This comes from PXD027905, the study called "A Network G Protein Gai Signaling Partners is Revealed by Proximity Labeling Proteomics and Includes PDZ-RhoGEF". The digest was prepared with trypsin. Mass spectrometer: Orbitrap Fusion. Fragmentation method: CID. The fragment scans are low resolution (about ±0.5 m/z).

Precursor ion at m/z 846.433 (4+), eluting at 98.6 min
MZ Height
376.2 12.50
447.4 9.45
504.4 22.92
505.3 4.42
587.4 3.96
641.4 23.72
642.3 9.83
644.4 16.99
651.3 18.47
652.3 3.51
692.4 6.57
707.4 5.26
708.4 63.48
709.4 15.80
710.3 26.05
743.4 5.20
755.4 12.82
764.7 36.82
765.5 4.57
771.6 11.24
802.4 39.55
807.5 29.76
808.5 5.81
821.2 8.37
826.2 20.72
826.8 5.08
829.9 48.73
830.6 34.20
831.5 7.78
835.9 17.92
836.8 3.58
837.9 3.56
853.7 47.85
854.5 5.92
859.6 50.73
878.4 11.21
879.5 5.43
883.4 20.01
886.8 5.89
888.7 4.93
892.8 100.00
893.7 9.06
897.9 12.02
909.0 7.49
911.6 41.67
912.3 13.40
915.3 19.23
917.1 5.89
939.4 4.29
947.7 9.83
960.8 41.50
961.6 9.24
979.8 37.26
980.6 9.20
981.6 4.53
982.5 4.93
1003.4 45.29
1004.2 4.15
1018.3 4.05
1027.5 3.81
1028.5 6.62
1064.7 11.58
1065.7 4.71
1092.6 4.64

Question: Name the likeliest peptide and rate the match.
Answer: (tmt)-APQDPASMPC(cam)TRPPSAPHYLTAVGM(ox)GAK(tmt)
Chance of being right: 0.99

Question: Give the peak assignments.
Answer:
376.2: y1
447.4: y2
504.4: y3
505.3: y3 M+1
641.4: b4
642.3: b4 M+1
651.3: y4
652.3: y4 M+1
708.4: y5
709.4: y5 M+1
710.3: b18 3+
764.7: b19 3+
771.6: b12 2+
802.4: b20 3+
807.5: y6
808.5: y6 M+1
829.9: y21 3+
835.9: b21 3+
859.6: b22 3+ or b14-H2O 2+
878.4: y7 or b7-H2O
892.8: b23 3+
911.6: b24 3+
912.3: b15 2+
947.7: b16 2+
960.8: b25 3+
979.8: b26 3+
1003.4: b27 3+
1027.5: b8
1064.7: b18 2+
1092.6: y9

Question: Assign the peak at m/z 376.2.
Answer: For m/z 376.2, the assignment is y1: the last residue (K), charge 1+.